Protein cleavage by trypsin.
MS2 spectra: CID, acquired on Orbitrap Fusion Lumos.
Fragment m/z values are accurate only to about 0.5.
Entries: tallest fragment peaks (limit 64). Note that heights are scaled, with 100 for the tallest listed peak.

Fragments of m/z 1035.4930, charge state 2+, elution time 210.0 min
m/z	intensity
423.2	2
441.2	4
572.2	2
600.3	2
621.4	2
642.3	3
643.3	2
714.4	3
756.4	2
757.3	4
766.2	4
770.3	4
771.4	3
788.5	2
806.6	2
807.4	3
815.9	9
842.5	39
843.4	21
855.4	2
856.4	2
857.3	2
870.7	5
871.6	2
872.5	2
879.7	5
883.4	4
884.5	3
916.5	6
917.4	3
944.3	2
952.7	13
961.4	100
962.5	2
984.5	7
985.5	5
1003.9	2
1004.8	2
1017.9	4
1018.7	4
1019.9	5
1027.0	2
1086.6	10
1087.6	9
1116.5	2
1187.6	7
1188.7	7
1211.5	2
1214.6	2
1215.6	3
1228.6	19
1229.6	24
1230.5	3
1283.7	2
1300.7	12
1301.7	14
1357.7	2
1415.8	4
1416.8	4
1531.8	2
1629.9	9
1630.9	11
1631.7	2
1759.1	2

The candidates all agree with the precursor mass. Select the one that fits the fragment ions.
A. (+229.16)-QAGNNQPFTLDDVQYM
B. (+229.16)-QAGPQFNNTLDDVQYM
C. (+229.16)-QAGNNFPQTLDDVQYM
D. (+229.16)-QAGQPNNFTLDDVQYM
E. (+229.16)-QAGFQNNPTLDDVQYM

The peptide is (+229.16)-QAGNNQPFTLDDVQYM (A).

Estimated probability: 99%
Peak annotations:
423.2	y3-18
441.2	y3
714.4	b5
770.3	y6
842.5	b6
843.4	b6 iso1
883.4	y7
884.5	y7 iso1
984.5	y8
1086.6	b8
1187.6	b9
1228.6	y10
1283.7	b10-17
1300.7	b10
1415.8	b11
1416.8	b11 iso1
1629.9	b13